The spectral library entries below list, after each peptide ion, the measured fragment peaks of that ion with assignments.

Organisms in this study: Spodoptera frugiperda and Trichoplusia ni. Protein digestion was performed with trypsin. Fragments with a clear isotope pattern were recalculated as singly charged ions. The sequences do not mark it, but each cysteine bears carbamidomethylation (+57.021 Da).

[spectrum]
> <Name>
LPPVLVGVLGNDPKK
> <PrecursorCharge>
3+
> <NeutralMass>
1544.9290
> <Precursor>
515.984
#M/Z, I, Annotation
129.1026, 81, y1-H2O
130.0863, 22, y1-NH3
136.0759, 52, 
147.1131, 56, y1
169.1338, 204, int. PV-CO
183.1494, 276, a2
185.1655, 38, int. VL-CO
186.6342, 28, y3^2
197.1287, 256, int. PV
211.1444, 194, b2
213.1602, 38, int. VL
226.1553, 184, int. PK
244.1662, 77, 
270.1815, 25, int. LVG
275.2087, 25, y2
279.0966, 41, 
294.1821, 111, int. PPV
310.2127, 318, int. PVL
329.6799, 50, y6^2
354.2503, 25, y3-H2O
369.2510, 27, int. VLVG
372.2607, 598, y3
379.2722, 38, a4
381.2874, 49, 
400.1825, 40, int. LGND
407.2652, 185, b4
409.2807, 69, int. PVLV
438.3097, 29, 
464.2777, 26, 
466.3017, 77, int. PVLVG
478.9544, 36, 
487.2847, 39, y4
506.3347, 98, int. PPVLV
520.3492, 139, b5
527.3583, 38, 
535.3603, 28, 
563.3549, 304, int. PPVLVG
565.3713, 86, int. PVLVGV
601.3304, 118, y5
619.4196, 33, b6
634.4280, 51, 
640.4396, 32, 
641.3271, 57, y6-NH3
643.3423, 24, 
648.4415, 47, a7
658.3522, 1000, y6
662.4240, 410, 
676.4404, 396, b7
747.5106, 34, a8
754.4133, 29, y7-NH3
768.4268, 36, 
771.4366, 981, y7
775.5098, 270, b8
868.5565, 29, 
870.5048, 108, y8
927.5269, 729, y9
964.5475, 60, 
1026.5935, 386, y10
1061.5994, 92, 
1139.6801, 415, y11
1141.6715, 30, 
1238.7491, 58, y12
1335.8013, 468, y13
1432.8519, 569, y14
Probability: 0.99